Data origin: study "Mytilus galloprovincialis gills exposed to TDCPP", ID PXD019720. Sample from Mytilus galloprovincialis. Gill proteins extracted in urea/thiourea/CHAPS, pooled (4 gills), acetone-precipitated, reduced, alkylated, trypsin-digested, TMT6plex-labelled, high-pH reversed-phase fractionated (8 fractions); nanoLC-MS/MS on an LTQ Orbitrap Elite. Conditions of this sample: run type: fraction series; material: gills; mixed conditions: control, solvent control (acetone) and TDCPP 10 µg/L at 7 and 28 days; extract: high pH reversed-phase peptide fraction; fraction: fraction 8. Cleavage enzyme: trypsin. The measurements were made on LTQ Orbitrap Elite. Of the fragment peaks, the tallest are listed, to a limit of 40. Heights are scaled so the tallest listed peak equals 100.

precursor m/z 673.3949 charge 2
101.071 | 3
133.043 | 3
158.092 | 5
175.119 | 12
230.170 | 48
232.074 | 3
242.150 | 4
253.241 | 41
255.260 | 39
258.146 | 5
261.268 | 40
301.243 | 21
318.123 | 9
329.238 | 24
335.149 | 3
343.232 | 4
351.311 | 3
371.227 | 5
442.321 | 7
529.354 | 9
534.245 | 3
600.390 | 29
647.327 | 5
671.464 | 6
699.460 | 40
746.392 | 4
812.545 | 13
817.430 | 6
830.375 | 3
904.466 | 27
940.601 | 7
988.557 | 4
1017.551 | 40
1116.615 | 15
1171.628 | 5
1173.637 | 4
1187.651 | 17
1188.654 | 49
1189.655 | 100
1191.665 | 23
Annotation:
175.119 y(1)
335.149 y(2)
534.245 y(4)
647.327 y(5)
746.392 y(6)
817.430 y(7)
904.466 y(8)
1017.551 y(9)
329.238 b(1)
442.321 b(2)
529.354 b(3)
600.390 b(4)
699.460 b(5)
812.545 b(6)
940.601 b(7)
158.092 y(1)-NH3
318.123 y(2)-NH3
301.243 a(1)
671.464 a(5)
258.146 SAV internal
371.227 ISAV internal
101.071 imm Q
133.043 imm C(cam)
230.170 tag ion
Possible sequences:
#1 [TMT6plex]-VISAVLQAC[Carbamidomethyl]R (0.99)
Calculated monoisotopic mass: 1344.7750 Da; Precursor error: +0.1 ppm; Bond coverage: 9 of 9; Protein match: Cytochrome c oxidase subunit 5A, mitochondrial (MGAL_10B070597, A0A8B6C1B9); Protein positions: 145-154; Measured neutral mass: 1344.775 Da; Residues the ladder does not order: none